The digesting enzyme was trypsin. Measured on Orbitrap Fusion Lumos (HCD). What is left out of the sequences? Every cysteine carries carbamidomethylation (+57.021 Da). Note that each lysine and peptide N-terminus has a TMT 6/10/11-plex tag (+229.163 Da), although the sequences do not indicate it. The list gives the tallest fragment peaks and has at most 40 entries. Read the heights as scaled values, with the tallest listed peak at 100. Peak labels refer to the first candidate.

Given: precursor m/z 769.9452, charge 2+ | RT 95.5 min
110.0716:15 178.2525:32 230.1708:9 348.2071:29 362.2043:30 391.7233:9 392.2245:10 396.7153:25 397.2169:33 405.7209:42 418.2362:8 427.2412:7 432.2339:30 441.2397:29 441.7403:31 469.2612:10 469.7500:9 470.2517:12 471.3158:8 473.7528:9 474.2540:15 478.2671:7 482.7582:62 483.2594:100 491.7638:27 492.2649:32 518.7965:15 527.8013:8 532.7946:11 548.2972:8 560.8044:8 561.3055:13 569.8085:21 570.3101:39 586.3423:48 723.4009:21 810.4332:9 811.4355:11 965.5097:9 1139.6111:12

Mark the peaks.
482.76  b7-18^2
586.34  b3
492.26  b7^2 isotope
441.74  b6^2 isotope
432.23  b6-18^2
441.24  b6^2
491.76  b7^2
723.40  b4
569.81  b9^2
110.07  immonium H
810.43  b5
230.17  tag ion
560.80  b9-18^2
471.32  b2

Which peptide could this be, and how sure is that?
1. LQDHSATVGVIGL 99%

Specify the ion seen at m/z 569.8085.
At m/z 569.8085 the ion is b9^2, which denotes the first 9 residues (LQDHSATVG), charge 2+.